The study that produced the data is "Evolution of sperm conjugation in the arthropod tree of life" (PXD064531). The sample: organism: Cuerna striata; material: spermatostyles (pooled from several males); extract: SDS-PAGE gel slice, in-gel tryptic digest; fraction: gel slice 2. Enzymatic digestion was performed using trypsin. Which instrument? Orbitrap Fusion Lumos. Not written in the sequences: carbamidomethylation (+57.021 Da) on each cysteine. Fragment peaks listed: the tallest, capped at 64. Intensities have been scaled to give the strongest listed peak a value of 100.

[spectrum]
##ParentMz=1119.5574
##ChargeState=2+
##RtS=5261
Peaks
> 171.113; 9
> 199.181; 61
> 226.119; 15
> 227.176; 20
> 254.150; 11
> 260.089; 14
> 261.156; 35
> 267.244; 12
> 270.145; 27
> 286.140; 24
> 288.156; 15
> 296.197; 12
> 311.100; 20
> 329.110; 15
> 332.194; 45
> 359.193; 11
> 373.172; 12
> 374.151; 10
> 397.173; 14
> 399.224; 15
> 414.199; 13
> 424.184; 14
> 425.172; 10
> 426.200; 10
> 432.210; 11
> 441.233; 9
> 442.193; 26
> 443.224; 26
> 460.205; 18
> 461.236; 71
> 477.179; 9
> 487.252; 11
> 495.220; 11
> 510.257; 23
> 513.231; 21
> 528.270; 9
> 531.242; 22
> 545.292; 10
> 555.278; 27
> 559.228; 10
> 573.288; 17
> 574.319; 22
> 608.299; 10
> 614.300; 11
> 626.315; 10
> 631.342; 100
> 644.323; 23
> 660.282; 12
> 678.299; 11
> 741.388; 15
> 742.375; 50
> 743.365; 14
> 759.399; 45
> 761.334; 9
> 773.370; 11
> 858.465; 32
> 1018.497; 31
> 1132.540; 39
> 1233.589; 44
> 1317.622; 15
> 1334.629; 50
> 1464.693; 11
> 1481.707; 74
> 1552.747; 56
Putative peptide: LIGDSSLAFTTNCVQGIEANK (0.99)
PTMs: only the fixed ones | Precursor mass error: +0.2 ppm | Matched intensity: 72% | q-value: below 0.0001 | Stretches of unproven order: G3-D4, N20-K21
Peak annotations: y2 = 261.156; y3 = 332.194; y4 = 461.236; y5 = 574.319; y6 = 631.342; y7 = 759.399; y8 = 858.465; y9 = 1018.497; y10 = 1132.540; y11 = 1233.589; y12 = 1334.629; y13 = 1481.707; y14 = 1552.747; b2 = 227.176; b4 = 399.224; b6 = 573.288; y4-H2O = 443.224; y7-H2O = 741.388; y7-NH3 = 742.375; y11-H2O++ = 608.299; y12-NH3 = 1317.622; y13-NH3 = 1464.693; b6-H2O = 555.278; a2 = 199.181; a6 = 545.292; internal IG = 171.113; internal GDS = 260.089; internal SSL-H2O = 270.145; internal IGD = 286.140; internal SSL = 288.156; internal SSLA = 359.193; internal IGDS = 373.172; internal NCV = 374.151; internal TTNC = 477.179